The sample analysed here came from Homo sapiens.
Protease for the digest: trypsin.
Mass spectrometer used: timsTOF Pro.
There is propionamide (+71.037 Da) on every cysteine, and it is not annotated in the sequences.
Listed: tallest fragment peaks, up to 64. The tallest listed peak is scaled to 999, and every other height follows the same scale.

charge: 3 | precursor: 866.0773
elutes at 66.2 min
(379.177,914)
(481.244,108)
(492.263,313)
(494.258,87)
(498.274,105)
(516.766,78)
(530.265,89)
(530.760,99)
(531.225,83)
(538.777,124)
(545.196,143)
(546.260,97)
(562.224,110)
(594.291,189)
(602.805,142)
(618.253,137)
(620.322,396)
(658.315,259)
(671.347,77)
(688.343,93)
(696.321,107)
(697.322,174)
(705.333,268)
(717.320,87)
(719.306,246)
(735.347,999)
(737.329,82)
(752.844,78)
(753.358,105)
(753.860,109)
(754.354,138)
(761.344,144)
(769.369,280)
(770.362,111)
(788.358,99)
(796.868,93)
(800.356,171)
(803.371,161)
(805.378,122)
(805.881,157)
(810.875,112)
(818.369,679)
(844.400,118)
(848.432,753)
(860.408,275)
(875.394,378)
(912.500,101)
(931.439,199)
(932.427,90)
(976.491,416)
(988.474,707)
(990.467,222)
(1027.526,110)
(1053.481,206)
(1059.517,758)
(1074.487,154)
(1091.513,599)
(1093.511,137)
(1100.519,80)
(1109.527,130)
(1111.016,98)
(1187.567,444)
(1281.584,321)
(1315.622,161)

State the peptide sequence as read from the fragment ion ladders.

A precursor at m/z 866.0773 with charge 3+ means a neutral mass of 2595.210 Da.

Series: y; read from: C-terminus; start: water plus a proton (19.018):
y? 379.177: +360.159 = residues left unassigned
y? 492.263: +113.086 = L/I
y? 620.322: +128.059 = Q
y? 735.347: +115.025 = D
y? 848.432: +113.085 = L/I
y? 976.491: +128.059 = Q
y? 1091.513: +115.022 = D
y? 1281.584: +190.071 = W(+3.99)
What is left from the last y ion to MH+: 1314.63 = residues left unassigned

Here is the b series, read from the N-terminus and starting from a proton (1.007):
b? 531.225: +530.218 = residues left unassigned
b? 618.253: +87.028 = S
b? 719.306: +101.053 = T
b? 818.369: +99.063 = V
b? 875.394: +57.025 = G
b? 988.474: +113.080 = L/I
b? 1059.517: +71.043 = A
b? 1187.567: +128.050 = Q
b? 1315.622: +128.055 = Q

What the steps support is {530.218}STVGLAQQW[+3.9949]DQLDQL{360.159}; they leave the rest open. I and L are not distinguished.

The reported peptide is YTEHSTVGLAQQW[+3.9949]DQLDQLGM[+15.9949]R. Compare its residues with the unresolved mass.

- YTEH: calculated 530.213, observed 530.218
- GM[+15.9949]R: calculated 360.158, observed 360.159
Peptide mass: 2595.202 Da (calculated).

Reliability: fairly confident, 90%
Peak identities: y6 735.347 | y3 379.177 | b10 1059.517 | y7 848.432 | b9 988.474 | b7 818.369 | y9 1091.513 | b11 1187.567 | y8 976.491 | y5 620.322 | b8 875.394 | y10 1281.584 | y4 492.263 | y12^2 769.369 | precursor-NH3^3 860.408 | y11^2 705.333 | b12^2 658.315 | b6 719.306 | b16^2 931.439 | b11^2 594.291 | b7-H2O 800.356 | b12 1315.622 | y9-NH3 1074.487 | y19-NH3^2 1093.511 | b5 618.253 | b19^2 1109.527 | b14^2 810.875 | int(QQW[+3.9949]D) 562.224 | b13^2 M+1 753.860 | y11-H2O^2 696.321 | b13^2 753.358 | y9^2 546.260 | b10^2 530.265 | b4 531.225 | b19-H2O^2 1100.519 | y6-CH4SO 671.347